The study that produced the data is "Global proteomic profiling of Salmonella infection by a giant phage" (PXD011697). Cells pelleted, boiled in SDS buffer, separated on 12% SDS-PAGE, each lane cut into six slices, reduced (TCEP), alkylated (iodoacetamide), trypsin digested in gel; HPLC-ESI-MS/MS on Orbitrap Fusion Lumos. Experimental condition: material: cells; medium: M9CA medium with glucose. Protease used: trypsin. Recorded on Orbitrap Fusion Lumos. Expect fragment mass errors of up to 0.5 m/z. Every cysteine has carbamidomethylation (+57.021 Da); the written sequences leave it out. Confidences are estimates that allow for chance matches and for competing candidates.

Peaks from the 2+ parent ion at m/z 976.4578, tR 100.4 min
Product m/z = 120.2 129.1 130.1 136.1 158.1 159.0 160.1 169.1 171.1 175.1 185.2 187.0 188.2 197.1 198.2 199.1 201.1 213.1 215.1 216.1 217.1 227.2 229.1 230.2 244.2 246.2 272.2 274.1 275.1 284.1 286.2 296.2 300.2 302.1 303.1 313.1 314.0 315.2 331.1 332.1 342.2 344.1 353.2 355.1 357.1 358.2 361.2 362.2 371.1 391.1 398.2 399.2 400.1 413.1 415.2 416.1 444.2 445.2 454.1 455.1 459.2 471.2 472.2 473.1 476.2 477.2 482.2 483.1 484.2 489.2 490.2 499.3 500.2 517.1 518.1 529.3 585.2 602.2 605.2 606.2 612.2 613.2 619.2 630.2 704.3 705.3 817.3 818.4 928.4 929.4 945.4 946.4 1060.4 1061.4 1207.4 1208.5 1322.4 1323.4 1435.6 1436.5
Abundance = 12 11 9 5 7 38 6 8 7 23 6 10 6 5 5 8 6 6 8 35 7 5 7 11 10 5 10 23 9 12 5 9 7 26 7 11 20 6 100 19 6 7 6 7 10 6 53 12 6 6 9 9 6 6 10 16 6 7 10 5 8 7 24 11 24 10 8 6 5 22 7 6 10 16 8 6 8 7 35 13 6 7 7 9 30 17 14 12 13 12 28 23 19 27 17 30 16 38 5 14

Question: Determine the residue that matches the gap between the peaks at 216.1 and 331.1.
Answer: The peaks are 115.0 apart, matching aspartate (D) with residue mass 115.0.

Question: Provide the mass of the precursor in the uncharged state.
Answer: First m/z − 1.00728, then × 2: 1950.901 Da.

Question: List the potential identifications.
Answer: TNDWLDFDQLVEDSVR
Estimated confidence: 99%
Runners-up: none in contention

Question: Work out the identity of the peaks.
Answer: 175.1 y1; 274.1 y2; 361.2 y3; 476.2 y4; 605.2 y5; 704.3 y6; 817.3 y7; 945.4 y8; 1060.4 y9; 1207.4 y10; 1322.4 y11; 1435.6 y12; 216.1 b2; 331.1 b3; 517.1 b4; 630.2 b5; 158.1 y1-NH3; 344.1 y3-NH3; 459.2 y4-NH3; 928.4 y8-NH3; 199.1 b2-NH3; 313.1 b3-H2O; 314.0 b3-NH3; 499.3 b4-H2O; 500.2 b4-NH3; 612.2 b5-H2O; 613.2 b5-NH3; 489.2 a4; 602.2 a5; 159.0 immonium W; 362.2 y3 iso1; 477.2 y4 iso1; 518.1 b4 iso1; 606.2 y5 iso1; 705.3 y6 iso1

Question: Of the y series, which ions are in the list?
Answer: y1, y2, y3, y4, y5, y6, y7, y8, y9, y10, y11 and y12.

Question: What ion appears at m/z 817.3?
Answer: m/z 817.3: y7, the last 7 residues (LVEDSVR), charge 1+.

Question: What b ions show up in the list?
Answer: b2, b3, b4 and b5.

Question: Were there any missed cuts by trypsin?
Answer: None were missed.